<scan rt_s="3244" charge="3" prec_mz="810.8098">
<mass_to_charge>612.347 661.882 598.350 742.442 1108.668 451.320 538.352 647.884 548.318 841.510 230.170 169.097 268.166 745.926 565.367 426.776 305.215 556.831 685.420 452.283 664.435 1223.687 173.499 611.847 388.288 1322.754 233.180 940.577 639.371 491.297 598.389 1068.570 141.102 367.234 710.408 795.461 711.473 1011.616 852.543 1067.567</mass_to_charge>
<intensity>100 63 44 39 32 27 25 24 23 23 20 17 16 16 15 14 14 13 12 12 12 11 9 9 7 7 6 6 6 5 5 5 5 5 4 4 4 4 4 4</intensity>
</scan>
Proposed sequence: (tmtpro)-K(tmtpro)DENQVPAVVGFSK(tmtpro)
Chance of being right: 99%
Formula: C91[13C]21H183N21[15N]6O31 | Monoisotopic mass: 2429.4100 Da | Precursor error: -1.0 ppm | Bonds covered: 12 of 13 | Observed mass: 2429.408 Da | Order taken from the database: K1-D2
Annotated peaks: internal PA-CO = 141.102, internal PA = 169.097, internal VPA = 268.166, intact tag = 305.215, internal VPAV = 367.234, b2^2 = 426.776, y1 = 451.320, b3^2 = 491.297, y2 = 538.352, b4^2 = 548.318, b5^2 = 612.347, b6^2 = 661.882, y3 = 685.420, b7^2 = 710.408, y4 = 742.442, b8^2 = 745.926, b9^2 = 795.461, y5 = 841.510, b2 = 852.543, y6 = 940.577, y7 = 1011.616, y8 = 1108.668, b5 = 1223.687, b6 = 1322.754

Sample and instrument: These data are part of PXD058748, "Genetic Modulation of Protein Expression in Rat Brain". The sample was prepared from Rattus norvegicus. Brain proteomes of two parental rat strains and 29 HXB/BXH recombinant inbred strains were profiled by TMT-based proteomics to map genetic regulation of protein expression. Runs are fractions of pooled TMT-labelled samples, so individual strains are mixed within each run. The sample: material: whole brain. Digest: trypsin. Note that the data were acquired on Orbitrap Fusion with HCD fragmentation.